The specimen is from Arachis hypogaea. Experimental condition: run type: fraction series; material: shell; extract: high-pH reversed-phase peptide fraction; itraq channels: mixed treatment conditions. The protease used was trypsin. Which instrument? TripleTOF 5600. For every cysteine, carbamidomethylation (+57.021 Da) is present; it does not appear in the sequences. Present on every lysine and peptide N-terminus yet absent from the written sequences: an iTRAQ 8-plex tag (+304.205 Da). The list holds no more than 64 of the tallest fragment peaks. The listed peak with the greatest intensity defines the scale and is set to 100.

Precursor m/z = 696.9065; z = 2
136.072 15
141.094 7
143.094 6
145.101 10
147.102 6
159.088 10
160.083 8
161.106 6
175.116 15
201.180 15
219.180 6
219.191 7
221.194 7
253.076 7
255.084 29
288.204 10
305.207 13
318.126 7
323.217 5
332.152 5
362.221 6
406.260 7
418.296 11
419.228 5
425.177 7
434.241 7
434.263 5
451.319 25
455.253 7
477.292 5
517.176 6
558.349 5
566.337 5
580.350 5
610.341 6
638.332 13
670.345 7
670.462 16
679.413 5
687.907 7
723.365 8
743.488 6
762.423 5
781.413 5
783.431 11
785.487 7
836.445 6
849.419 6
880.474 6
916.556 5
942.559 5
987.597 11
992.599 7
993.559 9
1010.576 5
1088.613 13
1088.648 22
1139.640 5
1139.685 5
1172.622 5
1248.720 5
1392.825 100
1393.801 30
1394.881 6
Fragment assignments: y1 (175.116) | y2 (288.204) | b1 (406.260) | b2 (477.292) | a3 (580.350) | y6 (670.462) | parent-H2O++ (687.907) | b4 (723.365) | y7 (785.487) | b5 (836.445) | parent (1392.825)
Potential peptides:
1) TAMDIVGLLR (prob. 90%)
Modifications: only the fixed ones
Chemical formula: C54[13C]7H109N16[15N]O17S
Theoretical neutral mass: 1391.8113 Da
Mass error: -9.2 ppm
Intensity explained: 29%